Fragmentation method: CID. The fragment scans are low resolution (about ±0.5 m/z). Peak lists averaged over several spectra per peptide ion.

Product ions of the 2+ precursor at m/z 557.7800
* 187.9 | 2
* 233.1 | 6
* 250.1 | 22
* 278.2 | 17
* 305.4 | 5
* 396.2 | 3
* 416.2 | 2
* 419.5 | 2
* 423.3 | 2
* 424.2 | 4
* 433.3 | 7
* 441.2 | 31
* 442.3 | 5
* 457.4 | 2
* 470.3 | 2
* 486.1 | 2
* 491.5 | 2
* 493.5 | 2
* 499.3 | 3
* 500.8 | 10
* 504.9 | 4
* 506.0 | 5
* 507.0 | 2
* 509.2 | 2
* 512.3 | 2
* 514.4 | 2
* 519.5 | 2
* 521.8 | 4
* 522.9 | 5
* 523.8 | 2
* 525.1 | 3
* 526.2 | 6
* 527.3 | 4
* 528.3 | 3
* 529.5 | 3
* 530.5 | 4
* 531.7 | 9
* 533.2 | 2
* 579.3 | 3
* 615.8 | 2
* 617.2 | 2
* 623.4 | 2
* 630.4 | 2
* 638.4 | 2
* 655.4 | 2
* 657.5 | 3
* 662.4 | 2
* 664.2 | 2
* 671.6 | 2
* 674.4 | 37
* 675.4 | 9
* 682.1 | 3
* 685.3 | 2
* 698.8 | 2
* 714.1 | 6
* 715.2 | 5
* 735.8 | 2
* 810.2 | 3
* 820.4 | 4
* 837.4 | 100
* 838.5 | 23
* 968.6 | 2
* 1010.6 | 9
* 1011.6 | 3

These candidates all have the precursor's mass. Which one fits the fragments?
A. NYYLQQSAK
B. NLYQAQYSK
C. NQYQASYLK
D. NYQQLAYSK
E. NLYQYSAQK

NYYLQQSAK, listed as A.

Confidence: almost certain, 99%
Assigned peaks: a2 250.1, b2 278.2, y4-NH3 416.2, b3-H2O 423.3, b3-NH3 424.2, y4 433.3, b3 441.2, b3 iso1 442.3, y8++ 500.8, y6 674.4, y6 iso1 675.4, y7-NH3 820.4, y7 837.4, y7 iso1 838.5, b8 968.6